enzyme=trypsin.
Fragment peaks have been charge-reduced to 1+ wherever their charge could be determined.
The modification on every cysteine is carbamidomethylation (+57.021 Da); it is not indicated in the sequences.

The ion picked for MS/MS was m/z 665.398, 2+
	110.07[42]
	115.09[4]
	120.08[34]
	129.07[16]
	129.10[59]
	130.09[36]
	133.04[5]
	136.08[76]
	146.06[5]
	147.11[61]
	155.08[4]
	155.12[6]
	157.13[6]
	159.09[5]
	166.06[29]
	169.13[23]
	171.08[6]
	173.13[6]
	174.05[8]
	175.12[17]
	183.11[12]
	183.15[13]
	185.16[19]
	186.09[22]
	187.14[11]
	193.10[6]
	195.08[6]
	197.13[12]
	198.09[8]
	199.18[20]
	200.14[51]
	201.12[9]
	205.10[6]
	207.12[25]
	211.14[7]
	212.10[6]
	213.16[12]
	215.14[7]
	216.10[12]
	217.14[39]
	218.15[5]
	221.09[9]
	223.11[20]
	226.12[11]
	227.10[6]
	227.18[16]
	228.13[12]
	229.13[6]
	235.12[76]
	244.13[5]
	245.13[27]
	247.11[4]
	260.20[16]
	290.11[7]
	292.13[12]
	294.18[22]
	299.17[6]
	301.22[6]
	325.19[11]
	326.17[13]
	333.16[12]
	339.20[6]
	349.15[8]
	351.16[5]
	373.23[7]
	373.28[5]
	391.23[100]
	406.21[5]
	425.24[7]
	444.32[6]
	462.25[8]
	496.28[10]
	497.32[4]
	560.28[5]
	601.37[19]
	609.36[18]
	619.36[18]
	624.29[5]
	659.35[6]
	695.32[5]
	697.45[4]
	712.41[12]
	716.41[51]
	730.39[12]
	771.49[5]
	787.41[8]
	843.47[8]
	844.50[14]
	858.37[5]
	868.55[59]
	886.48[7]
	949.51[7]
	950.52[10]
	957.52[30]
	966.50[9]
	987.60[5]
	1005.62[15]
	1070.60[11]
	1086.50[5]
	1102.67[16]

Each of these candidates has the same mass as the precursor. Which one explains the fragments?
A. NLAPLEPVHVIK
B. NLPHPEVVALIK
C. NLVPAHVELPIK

B (NLPHPEVVALIK).

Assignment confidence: confident
Peak identities: y1 (147.11), y8 (868.55), y1-H2O (129.10), a2 (200.14), immonium H (110.07), y1-NH3 (130.09), b9 (957.52), internal PEVVAL (609.36), y2 (260.20), y10 (1102.67), y9 (1005.62), internal PEV (326.17), b2 (228.13), b10 (1070.60), b3 (325.19), internal PEVVA (496.28), b4 (462.25), b7 (787.41), internal PEVV (425.24), b8 (886.48), y4 (444.32), internal PHPEVV (659.35), internal PHPEV (560.28), y9-H2O (987.60), y7 (771.49), y3 (373.28)